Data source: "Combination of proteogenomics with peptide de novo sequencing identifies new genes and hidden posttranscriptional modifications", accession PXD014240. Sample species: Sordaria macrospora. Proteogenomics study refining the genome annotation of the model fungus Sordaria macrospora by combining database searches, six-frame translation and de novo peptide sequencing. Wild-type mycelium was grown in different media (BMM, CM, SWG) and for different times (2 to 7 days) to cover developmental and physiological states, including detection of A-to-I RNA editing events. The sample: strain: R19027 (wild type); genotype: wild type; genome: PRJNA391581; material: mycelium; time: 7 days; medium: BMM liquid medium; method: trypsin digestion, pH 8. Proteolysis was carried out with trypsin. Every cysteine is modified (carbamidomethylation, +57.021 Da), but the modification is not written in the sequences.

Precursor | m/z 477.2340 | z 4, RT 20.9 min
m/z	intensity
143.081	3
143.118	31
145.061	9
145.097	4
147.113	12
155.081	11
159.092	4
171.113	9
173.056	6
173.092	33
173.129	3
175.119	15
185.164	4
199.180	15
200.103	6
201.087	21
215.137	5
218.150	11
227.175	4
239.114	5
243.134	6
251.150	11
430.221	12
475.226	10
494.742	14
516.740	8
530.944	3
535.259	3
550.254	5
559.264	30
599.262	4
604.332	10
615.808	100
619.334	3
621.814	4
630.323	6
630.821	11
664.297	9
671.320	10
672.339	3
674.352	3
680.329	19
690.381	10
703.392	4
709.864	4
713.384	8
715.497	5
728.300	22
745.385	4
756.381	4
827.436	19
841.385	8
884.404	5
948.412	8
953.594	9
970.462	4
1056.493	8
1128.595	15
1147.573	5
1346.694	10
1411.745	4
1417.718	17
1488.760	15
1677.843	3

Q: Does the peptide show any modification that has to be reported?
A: No.

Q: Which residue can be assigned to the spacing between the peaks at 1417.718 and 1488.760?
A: Gap of 71.042 observed, consistent with residue mass 71.037 for alanine (A).

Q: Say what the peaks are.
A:
147.11	y1 +K
218.15	y2 +A
604.33	y5 +KEE
703.39	y6 +V
1147.57	y9 +EEW
1346.69	y11 +AK
1417.72	y12 +A
1488.76	y13 +A
173.06	b2 +DG
145.06	a2
159.09	imm(W)

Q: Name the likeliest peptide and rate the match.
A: DGGSTAAAKEEWVKEEAK
Probability correct: 0.99